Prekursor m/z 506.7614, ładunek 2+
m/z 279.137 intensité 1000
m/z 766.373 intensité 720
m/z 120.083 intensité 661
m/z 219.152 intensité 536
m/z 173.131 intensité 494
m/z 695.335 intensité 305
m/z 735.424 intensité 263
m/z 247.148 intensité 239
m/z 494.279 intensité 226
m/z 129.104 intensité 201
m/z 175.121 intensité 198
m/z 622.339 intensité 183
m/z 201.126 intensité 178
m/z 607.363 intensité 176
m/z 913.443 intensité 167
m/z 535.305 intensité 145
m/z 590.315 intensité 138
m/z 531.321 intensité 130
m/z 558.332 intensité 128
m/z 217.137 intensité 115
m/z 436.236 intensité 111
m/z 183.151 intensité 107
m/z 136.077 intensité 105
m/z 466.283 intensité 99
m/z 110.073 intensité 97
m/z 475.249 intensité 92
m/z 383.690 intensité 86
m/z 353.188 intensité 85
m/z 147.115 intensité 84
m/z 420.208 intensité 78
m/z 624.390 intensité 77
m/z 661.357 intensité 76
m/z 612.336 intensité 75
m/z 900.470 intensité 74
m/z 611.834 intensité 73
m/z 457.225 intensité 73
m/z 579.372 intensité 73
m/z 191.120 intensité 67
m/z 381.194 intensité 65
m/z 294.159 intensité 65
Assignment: VFAGYYHR [0.99]
Elemental formula: C49H65N13O11 | Precursor mass error: +15.4 ppm | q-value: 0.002 | Measured neutral mass: 1011.508 Da | Termini: one end was not made by the enzyme
Ion assignments: imm H (110.07), imm F (120.08), imm Y (136.08), y1 (175.12), a2 (219.15), b2 (247.15), y6^2 (383.69), y7^2 (457.23), y3 (475.25), y5 (695.34), y6 (766.37), y7 (913.44)

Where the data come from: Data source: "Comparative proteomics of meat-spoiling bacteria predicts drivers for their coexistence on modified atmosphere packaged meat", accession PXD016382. Experimental condition: material: bacterial cells; medium: meat simulation medium; time: exponential growth phase. Peptides were produced with trypsin as the protease. These are HCD spectra acquired on Q Exactive HF-X.